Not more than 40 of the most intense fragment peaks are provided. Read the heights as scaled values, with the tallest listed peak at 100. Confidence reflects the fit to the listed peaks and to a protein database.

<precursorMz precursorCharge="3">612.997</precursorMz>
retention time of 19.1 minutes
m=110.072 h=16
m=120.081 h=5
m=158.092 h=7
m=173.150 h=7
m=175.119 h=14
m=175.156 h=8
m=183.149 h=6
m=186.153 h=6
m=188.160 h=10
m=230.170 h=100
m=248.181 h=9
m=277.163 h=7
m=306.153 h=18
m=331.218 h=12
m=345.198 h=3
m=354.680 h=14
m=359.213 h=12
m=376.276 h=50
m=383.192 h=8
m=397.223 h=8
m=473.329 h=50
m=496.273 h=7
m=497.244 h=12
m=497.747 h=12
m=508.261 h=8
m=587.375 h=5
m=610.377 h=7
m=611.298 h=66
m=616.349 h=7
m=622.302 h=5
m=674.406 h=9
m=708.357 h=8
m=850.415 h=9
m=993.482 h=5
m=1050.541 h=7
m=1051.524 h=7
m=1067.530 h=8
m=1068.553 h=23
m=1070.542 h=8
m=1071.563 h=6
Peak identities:
110.072 → imm(H)
230.170 → cleaved tag
306.153 → b3²⁺
331.218 → a1
354.680 → b4²⁺
359.213 → b1
376.276 → y1
383.192 → internal-DPIG
473.329 → y2
496.273 → b2
497.244 → b7²⁺
497.747 → b7²⁺ 13C
587.375 → y3
611.298 → b3
674.406 → y4
708.357 → b4
993.482 → b7
Top candidate: (+229.16)-EHDPIGDAVSNPK(+229.16)
Posterior probability: 99%
Mods: a TMT 6/10/11-plex tag on the N-terminus and a TMT 6/10/11-plex tag on K13
Formula: C74[13C]8H131N19[15N]2O26
Monoisotopic mass: 1835.9783 Da
Cleavages seen: 9 of 12
Measured neutral mass: 1835.969 Da
Order not shown by the fragments: I5-D7, A8-V9

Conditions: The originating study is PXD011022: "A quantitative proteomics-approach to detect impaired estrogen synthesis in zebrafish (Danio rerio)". Sampled organism(s): Danio rerio. Sample conditions: material: testis; time: 21 days exposure. Digestion enzyme: trypsin. Spectra from Q Exactive.